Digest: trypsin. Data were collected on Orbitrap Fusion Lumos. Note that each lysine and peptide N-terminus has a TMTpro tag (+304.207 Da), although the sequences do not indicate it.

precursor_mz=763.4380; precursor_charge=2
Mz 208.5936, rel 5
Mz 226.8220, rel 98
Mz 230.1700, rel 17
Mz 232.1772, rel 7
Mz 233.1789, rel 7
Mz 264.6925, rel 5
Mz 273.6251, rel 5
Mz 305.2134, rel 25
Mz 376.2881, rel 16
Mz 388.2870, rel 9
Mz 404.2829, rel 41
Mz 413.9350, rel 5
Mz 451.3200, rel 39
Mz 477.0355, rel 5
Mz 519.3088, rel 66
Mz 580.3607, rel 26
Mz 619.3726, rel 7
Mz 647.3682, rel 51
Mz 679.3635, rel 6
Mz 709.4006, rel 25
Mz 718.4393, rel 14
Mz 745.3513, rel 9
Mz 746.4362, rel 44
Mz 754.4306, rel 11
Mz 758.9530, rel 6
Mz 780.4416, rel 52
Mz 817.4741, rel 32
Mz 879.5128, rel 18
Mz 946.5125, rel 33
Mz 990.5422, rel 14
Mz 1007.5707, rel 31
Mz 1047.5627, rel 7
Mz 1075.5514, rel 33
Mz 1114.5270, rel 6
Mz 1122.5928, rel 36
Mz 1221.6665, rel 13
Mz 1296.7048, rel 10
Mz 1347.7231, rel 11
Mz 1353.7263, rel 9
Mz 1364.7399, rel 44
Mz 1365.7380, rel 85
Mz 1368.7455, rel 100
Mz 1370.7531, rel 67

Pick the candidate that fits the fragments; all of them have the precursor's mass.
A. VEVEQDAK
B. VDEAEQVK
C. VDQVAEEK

Which one? C, VDQVAEEK. Totals of matched b and y ions: 4 for A, 6 for B and 14 for C.

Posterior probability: 0.99
Annotation: cleaved tag at 305.21, a1+ at 376.29, b1+ at 404.28, y1+ at 451.32, b2+ at 519.31, y2+ at 580.36, a3+ at 619.37, b3+ at 647.37, y3+ at 709.40, a4+ at 718.44, b4+ at 746.44, parent-H2O++ at 754.43, y4+ at 780.44, b5+ at 817.47, y5+ at 879.51, b6+ at 946.51, y6-NH3+ at 990.54, y6+ at 1007.57, a7+ at 1047.56, b7+ at 1075.55, y7+ at 1122.59